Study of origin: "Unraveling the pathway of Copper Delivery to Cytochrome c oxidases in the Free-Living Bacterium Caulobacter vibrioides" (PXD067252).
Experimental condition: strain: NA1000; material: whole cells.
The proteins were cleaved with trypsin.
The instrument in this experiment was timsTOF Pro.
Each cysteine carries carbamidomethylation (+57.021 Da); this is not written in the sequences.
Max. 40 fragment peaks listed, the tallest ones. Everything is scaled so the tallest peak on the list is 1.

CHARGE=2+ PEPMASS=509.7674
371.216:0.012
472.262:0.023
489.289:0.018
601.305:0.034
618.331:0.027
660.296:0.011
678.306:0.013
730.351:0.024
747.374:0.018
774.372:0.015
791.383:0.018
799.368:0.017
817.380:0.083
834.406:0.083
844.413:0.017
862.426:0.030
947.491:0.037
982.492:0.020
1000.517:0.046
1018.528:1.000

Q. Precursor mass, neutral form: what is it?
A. Subtract 1.00728 from the m/z and multiply the result by 2: 1017.520 Da.

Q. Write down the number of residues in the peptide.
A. The peptide has 9 residues.

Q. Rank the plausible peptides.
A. ALSEETGRR (confident)

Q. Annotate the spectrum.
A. 489.289 y4, 618.331 y5 +E, 747.374 y6 +E, 834.406 y7 +S, 947.491 y8 +L, 844.413 b8, 371.216 y3-NH3, 472.262 y4-NH3, 601.305 y5-NH3, 730.351 y6-NH3, 817.380 y7-NH3, 1018.528 p

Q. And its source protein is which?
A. Bifunctional protein PutA (putA, A0A0H3C5Q1), residues 327 to 335.

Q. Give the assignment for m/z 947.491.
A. The m/z 947.491 peak is y8, meaning the last 8 residues (LSEETGRR), charge 1+.

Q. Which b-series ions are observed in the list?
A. b8.

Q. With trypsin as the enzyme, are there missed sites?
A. 1; cleavage was missed after R8.